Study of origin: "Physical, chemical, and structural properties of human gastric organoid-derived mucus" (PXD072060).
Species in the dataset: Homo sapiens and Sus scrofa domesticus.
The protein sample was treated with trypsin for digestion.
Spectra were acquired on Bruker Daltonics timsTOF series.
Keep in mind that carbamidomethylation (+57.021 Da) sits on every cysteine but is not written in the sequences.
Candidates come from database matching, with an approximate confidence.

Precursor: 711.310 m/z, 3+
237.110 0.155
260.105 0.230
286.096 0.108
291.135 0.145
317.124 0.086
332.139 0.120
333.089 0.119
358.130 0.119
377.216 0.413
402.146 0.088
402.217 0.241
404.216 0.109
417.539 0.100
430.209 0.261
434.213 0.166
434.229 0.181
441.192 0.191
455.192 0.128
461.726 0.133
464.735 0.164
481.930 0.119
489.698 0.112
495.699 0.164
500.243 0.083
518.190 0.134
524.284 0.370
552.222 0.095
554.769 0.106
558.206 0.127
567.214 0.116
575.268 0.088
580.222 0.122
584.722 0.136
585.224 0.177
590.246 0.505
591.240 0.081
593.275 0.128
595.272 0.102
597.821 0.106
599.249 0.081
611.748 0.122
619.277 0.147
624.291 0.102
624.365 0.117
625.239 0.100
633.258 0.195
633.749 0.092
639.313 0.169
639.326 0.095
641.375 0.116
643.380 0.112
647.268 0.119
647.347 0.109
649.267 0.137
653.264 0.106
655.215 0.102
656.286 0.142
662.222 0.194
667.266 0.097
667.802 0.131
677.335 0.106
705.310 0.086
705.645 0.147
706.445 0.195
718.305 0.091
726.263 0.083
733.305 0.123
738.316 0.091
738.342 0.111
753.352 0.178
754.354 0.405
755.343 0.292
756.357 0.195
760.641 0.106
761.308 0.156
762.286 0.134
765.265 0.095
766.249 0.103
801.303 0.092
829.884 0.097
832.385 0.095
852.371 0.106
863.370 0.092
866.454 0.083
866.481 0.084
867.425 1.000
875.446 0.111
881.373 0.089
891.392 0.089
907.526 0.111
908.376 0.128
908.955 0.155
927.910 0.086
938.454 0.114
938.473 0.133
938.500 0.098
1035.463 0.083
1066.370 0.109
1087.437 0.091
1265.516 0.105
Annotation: 867.425 = y7; 590.246 = b5; 377.216 = y3; 524.284 = y4; 430.209 = b4; 402.217 = a4; 260.105 = b2; 639.313 = y5; 434.213 = y7(2+); 761.308 = b7; 705.645 = precursor-17(3+); 908.376 = b8; 647.268 = b6; 938.454 = y8; 1265.516 = b12; 317.124 = b3; 705.310 = precursor-18(3+); 927.910 = y17-18(2+); 1035.463 = y9-17
Best hit: VCGLCGNFDGNALN[+0.9840]DFTTR (45%); other (55%)